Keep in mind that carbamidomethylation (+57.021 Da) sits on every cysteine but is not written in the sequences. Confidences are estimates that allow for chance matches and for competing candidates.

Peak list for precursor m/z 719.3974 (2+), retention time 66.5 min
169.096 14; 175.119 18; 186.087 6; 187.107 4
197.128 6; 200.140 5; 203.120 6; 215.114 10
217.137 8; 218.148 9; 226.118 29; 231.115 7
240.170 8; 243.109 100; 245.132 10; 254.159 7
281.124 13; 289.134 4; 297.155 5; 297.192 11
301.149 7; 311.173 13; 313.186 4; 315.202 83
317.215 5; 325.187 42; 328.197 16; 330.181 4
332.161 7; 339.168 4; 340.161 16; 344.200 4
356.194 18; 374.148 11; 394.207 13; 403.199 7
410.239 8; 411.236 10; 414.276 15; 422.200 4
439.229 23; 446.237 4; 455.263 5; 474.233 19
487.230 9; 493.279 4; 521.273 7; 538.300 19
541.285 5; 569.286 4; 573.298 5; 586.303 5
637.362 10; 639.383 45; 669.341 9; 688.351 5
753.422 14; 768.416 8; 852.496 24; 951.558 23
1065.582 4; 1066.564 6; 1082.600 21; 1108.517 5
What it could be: {"GGQIMVVNPQVPAK": "99%"}
Chemical formula: C63H108N18O18S
Monoisotopic mass: 1436.7810 Da
Precursor error: -0.5 ppm
Intensity explained: 73%
Bond coverage: 9 of 13
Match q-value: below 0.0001
Protein match: Extra-cytoplasmic solute receptor (bug, Q1LAT5)
Taxon: Cupriavidus metallidurans
Observed mass: 1436.780 Da
Order not shown by the fragments: G1-Q3, P9-Q10, A13-K14
Peak annotations:
169.096 14 <int. PA>; 175.119 18 <n/a>; 186.087 6 <int. GQ>; 187.107 4 <n/a>
197.128 6 <int. VP>; 200.140 5 <y2-H2O>; 203.120 6 <int. MV-CO>; 215.114 10 <a3>
217.137 8 <int. IM-CO>; 218.148 9 <y2>; 226.118 29 <int. PQ>; 231.115 7 <int. MV>
240.170 8 <n/a>; 243.109 100 <b3>; 245.132 10 <int. IM>; 254.159 7 <n/a>
281.124 13 <n/a>; 289.134 4 <n/a>; 297.155 5 <n/a>; 297.192 11 <y3-H2O>
301.149 7 <n/a>; 311.173 13 <int. VNP>; 313.186 4 <int. VVN>; 315.202 83 <y3>
317.215 5 <n/a>; 325.187 42 <int. PQV>; 328.197 16 <a4>; 330.181 4 <n/a>
332.161 7 <n/a>; 339.168 4 <b4-NH3>; 340.161 16 <int. NPQ>; 344.200 4 <int. IMV>
356.194 18 <b4>; 374.148 11 <n/a>; 394.207 13 <n/a>; 403.199 7 <n/a>
410.239 8 <int. VVNP>; 411.236 10 <n/a>; 414.276 15 <y4>; 422.200 4 <n/a>
439.229 23 <int. VNPQ>; 446.237 4 <n/a>; 455.263 5 <n/a>; 474.233 19 <n/a>
487.230 9 <b5>; 493.279 4 <int. PQVPA>; 521.273 7 <n/a>; 538.300 19 <n/a>
541.285 5 <n/a>; 569.286 4 <b6-NH3>; 573.298 5 <n/a>; 586.303 5 <b6>
637.362 10 <n/a>; 639.383 45 <y6>; 669.341 9 <n/a>; 688.351 5 <n/a>
753.422 14 <y7>; 768.416 8 <n/a>; 852.496 24 <y8>; 951.558 23 <y9>
1065.582 4 <y10-NH3>; 1066.564 6 <n/a>; 1082.600 21 <y10>; 1108.517 5 <n/a>

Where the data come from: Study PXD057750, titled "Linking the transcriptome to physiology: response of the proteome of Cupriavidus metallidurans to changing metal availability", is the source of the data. The sample material stems from Cupriavidus metallidurans CH34. The protein sample was treated with trypsin for digestion. Instrument: Orbitrap Exploris 480, HCD.